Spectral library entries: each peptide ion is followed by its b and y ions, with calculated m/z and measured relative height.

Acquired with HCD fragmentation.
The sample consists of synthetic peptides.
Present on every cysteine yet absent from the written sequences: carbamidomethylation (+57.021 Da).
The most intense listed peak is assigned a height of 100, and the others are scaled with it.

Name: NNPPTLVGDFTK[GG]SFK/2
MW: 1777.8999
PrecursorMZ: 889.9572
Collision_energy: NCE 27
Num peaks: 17
147.113 1 y1
229.093 8 b2
294.181 2 y2
326.146 5 b3
381.213 2 y3
623.351 1 y4
637.330 2 b6
727.388 2 y12++
736.399 2 b7
775.914 100 y13++
832.936 3 y14++
871.467 2 y6
1043.516 12 y8
1142.584 6 y9
1255.668 1 y10
1453.769 8 y12
1550.821 3 y13

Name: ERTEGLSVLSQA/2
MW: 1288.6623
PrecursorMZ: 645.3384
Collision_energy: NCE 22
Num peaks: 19
218.114 52 y2
286.151 6 b2
305.146 84 y3
387.199 2 b3
418.230 35 y4
436.727 24 b8++
493.269 53 b9++
516.241 7 b4
517.298 7 y5
536.785 34 b10++
573.263 2 b5
600.815 32 b11++
604.330 13 y6
686.347 29 b6
773.379 15 b7
872.447 77 b8
985.531 100 b9
1004.526 2 y10
1072.563 41 b10

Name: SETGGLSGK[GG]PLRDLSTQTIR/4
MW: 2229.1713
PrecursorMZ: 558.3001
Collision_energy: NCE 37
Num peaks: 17
175.119 20 y1
217.082 27 b2
389.251 13 y3
517.309 9 y4
545.304 3 y9++
601.846 4 y10++
618.357 5 y5
650.373 100 y11++
705.389 7 y6
771.442 6 y12++
799.952 34 y13++
818.473 4 y7
843.468 82 y14++
900.010 7 y15++
928.521 14 y16++
933.500 5 y8
957.032 13 y17++

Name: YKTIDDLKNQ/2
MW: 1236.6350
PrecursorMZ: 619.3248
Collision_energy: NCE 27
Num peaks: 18
147.076 77 y1
261.119 26 y2
292.166 57 b2
389.214 19 y3
393.213 18 b3
502.298 17 y4
506.297 9 b4
537.793 31 y9++
546.290 16 b9++
617.325 16 y5
621.324 12 b5
732.352 22 y6
736.351 11 b6
845.436 22 y7
849.435 16 b7
946.484 100 y8
977.530 24 b8
1091.573 27 b9

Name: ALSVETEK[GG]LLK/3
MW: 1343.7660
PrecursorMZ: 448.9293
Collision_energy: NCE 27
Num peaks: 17
147.113 27 y1
185.128 42 b2
260.197 17 y2
272.160 4 b3
308.213 1 y4++
372.734 2 y5++
373.281 10 y3
423.258 5 y6++
487.779 11 y7++
537.314 9 y8++
580.830 34 y9++
615.419 20 y4
637.372 7 y10++
744.461 18 y5
845.509 56 y6
974.552 100 y7
1073.620 3 y8

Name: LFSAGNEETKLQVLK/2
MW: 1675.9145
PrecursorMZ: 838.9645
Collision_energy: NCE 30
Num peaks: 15
147.113 48 y1
260.197 64 y2
261.160 85 b2
348.192 44 b3
359.265 38 y3
487.324 47 y4
600.408 55 y5
629.854 31 y11++
665.372 25 y12++
708.888 80 y13++
782.422 43 y14++
1201.679 42 y10
1258.700 91 y11
1329.737 35 y12
1416.769 100 y13

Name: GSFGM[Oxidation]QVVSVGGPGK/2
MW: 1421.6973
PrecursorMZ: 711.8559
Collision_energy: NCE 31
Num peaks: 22
145.061 1 b2
147.113 7 y1
204.134 4 y2
292.129 3 b3
301.187 30 y3
349.151 9 b4
358.208 26 y4
415.230 69 y5
496.186 6 b5
514.298 20 y6
537.784 6 y11++
566.295 2 y12++
601.330 83 y7
624.245 4 b6
639.829 7 y13++
700.399 100 y8
723.313 7 b7
799.467 55 y9
822.381 4 b8
927.526 44 y10
1074.561 8 y11
1131.583 19 y12

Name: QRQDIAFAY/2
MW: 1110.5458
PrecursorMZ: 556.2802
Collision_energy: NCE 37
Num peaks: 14
182.081 75 y1
253.118 29 y2
264.630 9 b4++
285.167 6 b2
321.172 5 b5++
356.690 3 b6++
400.187 2 y3
413.226 2 b3
528.253 68 b4
584.308 2 y5
641.337 36 b5
712.374 100 b6
859.442 33 b7
930.479 10 b8

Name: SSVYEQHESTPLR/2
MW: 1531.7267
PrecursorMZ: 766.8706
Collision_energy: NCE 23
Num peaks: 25
175.071 6 b2
175.119 22 y1
274.140 22 b3
288.203 2 y2
385.256 52 y3
437.203 15 b4
484.251 6 y8++
486.303 18 y4
548.773 18 y9++
566.246 18 b5
573.336 43 y5
630.304 100 y10++
679.839 56 y11++
694.304 12 b6
702.378 45 y6
723.355 14 y12++
831.363 24 b7
839.437 69 y7
960.406 23 b8
967.496 40 y8
1047.438 10 b9
1096.538 27 y9
1148.485 16 b10
1259.601 20 y10
1358.622 8 b12

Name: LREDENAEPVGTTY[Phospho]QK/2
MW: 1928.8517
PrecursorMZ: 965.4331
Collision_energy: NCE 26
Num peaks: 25
147.113 4 y1
270.192 2 b2
275.171 4 y2
399.235 1 b3
514.262 16 b4
518.201 7 y3
619.249 9 y4
643.305 6 b5
720.296 4 y5
757.348 4 b6
777.318 28 y6
828.385 14 b7
892.380 4 b15++
957.427 100 b8
973.439 74 y8
1054.480 2 b9
1102.482 5 y9
1153.548 33 b10
1173.519 6 y10
1210.570 5 b11
1287.562 4 y11
1311.618 7 b12
1412.665 5 b13
1416.604 7 y12
1655.695 5 b14

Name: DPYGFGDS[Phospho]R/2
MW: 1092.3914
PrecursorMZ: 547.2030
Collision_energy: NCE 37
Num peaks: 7
175.119 90 y1
213.087 100 b2
376.150 23 b3
433.172 25 b4
514.166 10 y4
661.234 9 y5
718.256 18 y6

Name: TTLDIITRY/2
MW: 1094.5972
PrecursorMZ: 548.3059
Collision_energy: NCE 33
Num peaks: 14
182.081 4 y1
203.103 47 b2
316.187 1 b3
333.203 1 y5++
338.182 6 y2
431.214 17 b4
439.230 27 y3
544.298 2 b5
552.314 61 y4
665.398 60 y5
780.425 100 y6
893.509 79 y7
914.531 1 b8
994.557 5 y8

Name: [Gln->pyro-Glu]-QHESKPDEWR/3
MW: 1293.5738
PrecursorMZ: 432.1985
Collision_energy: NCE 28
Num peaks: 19
175.119 9 y1
249.098 100 b2
297.138 7 b5++
345.664 6 b6++
351.664 72 y5++
361.198 39 y2
378.141 39 b3
403.177 14 b7++
415.711 12 y6++
459.227 16 y7++
465.173 24 b4
467.699 3 b8++
490.241 33 y3
523.749 25 y8++
560.738 1 b9++
593.268 8 b5
605.268 33 y4
702.321 67 y5
830.416 1 y6

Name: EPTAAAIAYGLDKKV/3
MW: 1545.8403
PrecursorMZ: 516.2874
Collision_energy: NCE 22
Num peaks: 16
118.086 2 y1
187.642 1 y3++
246.181 1 y2
330.208 1 y6++
374.276 4 y3
411.740 3 y7++
447.258 10 y8++
503.800 17 y9++
539.319 70 y10++
574.837 100 y11++
610.356 37 y12++
659.409 3 y6
660.880 62 y13++
715.388 5 b14++
822.472 2 y7
893.509 2 y8